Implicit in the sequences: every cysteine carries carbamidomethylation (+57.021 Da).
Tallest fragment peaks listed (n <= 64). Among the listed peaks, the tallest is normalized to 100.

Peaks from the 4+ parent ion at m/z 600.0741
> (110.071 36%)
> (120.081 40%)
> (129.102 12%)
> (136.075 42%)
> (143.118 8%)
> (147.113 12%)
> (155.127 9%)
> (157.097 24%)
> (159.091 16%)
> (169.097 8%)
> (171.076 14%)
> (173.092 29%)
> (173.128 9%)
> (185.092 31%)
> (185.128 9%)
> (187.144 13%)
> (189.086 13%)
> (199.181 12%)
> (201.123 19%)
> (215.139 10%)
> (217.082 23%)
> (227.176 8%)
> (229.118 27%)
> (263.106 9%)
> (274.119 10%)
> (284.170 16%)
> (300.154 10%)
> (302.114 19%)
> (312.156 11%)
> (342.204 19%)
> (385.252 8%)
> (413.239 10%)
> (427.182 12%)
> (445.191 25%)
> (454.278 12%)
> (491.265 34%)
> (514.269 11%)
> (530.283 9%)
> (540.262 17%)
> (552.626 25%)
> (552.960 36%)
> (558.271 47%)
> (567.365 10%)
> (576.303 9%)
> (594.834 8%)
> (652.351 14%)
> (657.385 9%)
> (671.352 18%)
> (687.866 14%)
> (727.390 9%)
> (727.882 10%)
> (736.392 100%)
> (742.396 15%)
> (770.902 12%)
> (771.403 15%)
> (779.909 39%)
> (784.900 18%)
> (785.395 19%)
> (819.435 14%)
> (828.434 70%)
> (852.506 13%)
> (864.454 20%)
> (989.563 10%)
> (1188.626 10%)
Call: N(deam)TLDLIAPSPADAQHWVLGLHK
ID confidence: almost certain
Calculated mass: 2396.2488 Da; Error: +7.7 ppm; Share of listed intensity explained: 76%; Residues the ladder does not order: N1-T2, L3-D4, A13-Q14, W16-V17, G19-L20
Labelled peaks: H immonium at 110.07, y1-H2O at 129.10, y1 at 147.11, int(PS-CO) at 157.10, W immonium at 159.09, int(AP) at 169.10, int(PS) at 185.09, int(IA) at 185.13, int(TL-CO) at 187.14, a2 at 189.09, int(LI-CO) at 199.18, int(LD-CO) at 201.12, int(TL) at 215.14, b2 at 217.08, int(LI) at 227.18, int(LD) at 229.12, y2 at 284.17, b3-H2O at 312.16, int(LDL) at 342.20, int(DLIA) at 413.24, b4-H2O at 427.18, b4 at 445.19, y4 at 454.28, y13 3+ at 491.27, a5 at 530.28, b5-H2O at 540.26, y15 3+ at 552.63, y15 3+ iso1 at 552.96, b5 at 558.27, y5 at 567.37, y16 3+ at 576.30, y10 2+ at 594.83, y11 2+ at 652.35, b6 at 671.35, y12 2+ at 687.87, y13-H2O 2+ at 727.39, y13-NH3 2+ at 727.88, y13 2+ at 736.39, b7 at 742.40, y14-H2O 2+ at 770.90, y14-NH3 2+ at 771.40, y14 2+ at 779.91, y15-H2O 2+ at 819.44, y15 2+ at 828.43, y7 at 852.51, y8 at 989.56

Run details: The sample comes from Homo sapiens. Sample conditions: material: prostate tissue (FFPE radical prostatectomy); extract: whole cell protein extract, SAX fractionated; method: Super-SILAC spike-in reference, Q Exactive. Protein cleavage by trypsin. Fragmentation used: HCD.